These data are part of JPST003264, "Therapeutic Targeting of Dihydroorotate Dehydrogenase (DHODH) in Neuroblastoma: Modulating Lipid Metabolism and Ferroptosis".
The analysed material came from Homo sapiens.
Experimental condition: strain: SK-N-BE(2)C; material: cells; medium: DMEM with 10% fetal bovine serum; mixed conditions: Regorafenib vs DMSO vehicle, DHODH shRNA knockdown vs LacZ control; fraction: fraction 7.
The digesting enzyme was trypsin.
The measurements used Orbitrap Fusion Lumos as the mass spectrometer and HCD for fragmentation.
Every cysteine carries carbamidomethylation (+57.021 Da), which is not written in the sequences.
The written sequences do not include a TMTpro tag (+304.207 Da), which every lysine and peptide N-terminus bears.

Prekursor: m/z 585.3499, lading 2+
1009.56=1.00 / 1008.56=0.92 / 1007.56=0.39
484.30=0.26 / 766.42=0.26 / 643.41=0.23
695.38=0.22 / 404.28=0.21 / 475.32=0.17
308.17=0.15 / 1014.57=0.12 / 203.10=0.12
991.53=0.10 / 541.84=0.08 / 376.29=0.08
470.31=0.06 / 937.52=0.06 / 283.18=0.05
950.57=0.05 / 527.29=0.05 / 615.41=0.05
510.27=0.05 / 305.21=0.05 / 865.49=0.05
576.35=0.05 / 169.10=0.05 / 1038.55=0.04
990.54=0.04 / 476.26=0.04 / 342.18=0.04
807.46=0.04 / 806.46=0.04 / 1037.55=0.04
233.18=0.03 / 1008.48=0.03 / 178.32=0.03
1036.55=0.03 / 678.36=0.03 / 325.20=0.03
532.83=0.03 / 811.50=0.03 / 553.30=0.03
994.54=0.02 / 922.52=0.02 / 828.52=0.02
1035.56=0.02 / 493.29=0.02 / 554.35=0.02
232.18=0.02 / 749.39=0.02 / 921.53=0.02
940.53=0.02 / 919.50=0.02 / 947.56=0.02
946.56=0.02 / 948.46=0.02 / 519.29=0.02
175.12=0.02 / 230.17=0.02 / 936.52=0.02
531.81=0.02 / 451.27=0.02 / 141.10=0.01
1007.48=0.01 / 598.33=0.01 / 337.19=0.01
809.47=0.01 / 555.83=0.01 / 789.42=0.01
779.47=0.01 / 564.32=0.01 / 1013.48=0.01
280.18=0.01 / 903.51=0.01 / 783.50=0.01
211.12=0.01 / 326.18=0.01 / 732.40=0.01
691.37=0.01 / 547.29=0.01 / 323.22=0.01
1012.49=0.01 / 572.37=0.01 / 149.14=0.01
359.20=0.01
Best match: VAPAPARPS (99%)
Modified residues: only the fixed ones | Calculated mass: 1168.6889 Da | Bond coverage: 7 of 8 | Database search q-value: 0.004 | Organism: Homo sapiens | Neutral mass: 1168.685 Da | Specificity: one end was not made by the enzyme | Order taken from the database: P5-A6
What each peak is:
203.10 → y2
305.21 → whole tag
325.20 → int(PAR)
337.19 → int(APAP)
342.18 → y3-NH3
359.20 → y3
376.29 → a1
404.28 → b1
475.32 → b2
484.30 → b7++
493.29 → int(PAPAR)
510.27 → y5-NH3
527.29 → y5
532.83 → b8++
572.37 → b3
576.35 → prec-H2O++
598.33 → y6
615.41 → a4
643.41 → b4
678.36 → y7-NH3
695.38 → y7
749.39 → y8-NH3
766.42 → y8
783.50 → a6
811.50 → b6
950.57 → b7-NH3